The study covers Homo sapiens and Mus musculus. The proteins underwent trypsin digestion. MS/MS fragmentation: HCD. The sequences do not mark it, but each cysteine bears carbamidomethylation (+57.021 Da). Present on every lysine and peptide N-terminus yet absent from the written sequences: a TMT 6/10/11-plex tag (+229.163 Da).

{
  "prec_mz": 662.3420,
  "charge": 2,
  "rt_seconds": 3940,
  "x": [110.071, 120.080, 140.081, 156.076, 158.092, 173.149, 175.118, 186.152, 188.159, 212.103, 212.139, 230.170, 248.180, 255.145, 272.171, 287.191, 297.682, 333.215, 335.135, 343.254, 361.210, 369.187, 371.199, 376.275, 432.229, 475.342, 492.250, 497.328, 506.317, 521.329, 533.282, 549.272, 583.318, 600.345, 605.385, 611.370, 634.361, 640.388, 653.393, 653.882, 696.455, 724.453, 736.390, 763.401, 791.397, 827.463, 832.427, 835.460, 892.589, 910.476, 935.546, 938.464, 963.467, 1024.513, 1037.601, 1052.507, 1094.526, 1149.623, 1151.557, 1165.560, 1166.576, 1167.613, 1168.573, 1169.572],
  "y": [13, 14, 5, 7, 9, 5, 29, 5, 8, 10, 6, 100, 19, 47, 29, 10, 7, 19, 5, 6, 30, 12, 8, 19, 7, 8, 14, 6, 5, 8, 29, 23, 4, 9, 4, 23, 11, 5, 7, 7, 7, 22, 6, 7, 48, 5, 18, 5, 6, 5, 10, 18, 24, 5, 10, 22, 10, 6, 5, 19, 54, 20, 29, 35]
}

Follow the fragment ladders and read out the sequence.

Precursor m/z 662.3420 at 2+ works out to 1322.669 Da neutral mass.

y series, C-terminal end first, starting from the mass of water plus a proton (19.018):
y1 175.118: +156.100 = R
y2 272.171: +97.053 = P
y4 533.282: +261.111 = maybe F + N; order not shown
y? 832.427: +299.145 = maybe L/I + W; order not shown
y? 963.467: +131.040 = M
Subtracting the last y ion from MH+: 360.21 = M with the terminal +229.16

Reading from the N-terminal end, the b series starts at a proton (1.007):
b1 361.210: +360.203 = M with the terminal +229.16
b2 492.250: +131.040 = M
b3 549.272: +57.022 = G
b5 791.397: +242.125 = maybe E + L/I; order not shown
b6 938.464: +147.067 = F
b7 1052.507: +114.043 = N
(MH+ - H2O) less the final b ion: 253.16 = maybe P + R; order not shown

Sequence with mass gaps: MMG<gap 242.125>FNPR.

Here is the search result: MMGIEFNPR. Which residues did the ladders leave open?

242.125: IE, 242.127 by calculation
Total: 1322.668 Da calculated, 1322.669 Da from the precursor.

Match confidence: 0.99
Assignments:
y1: 175.118
y2: 272.171
y4: 533.282
y7: 832.427
y8: 963.467
b1: 361.210
b2: 492.250
b3: 549.272
b5: 791.397
b6: 938.464
b7: 1052.507
y1-NH3: 158.092
y2-NH3: 255.145
y3-NH3: 369.187
a1: 333.215
a5: 763.401
a6: 910.476
a7: 1024.513
Imm-F: 120.080
cleaved tag: 230.170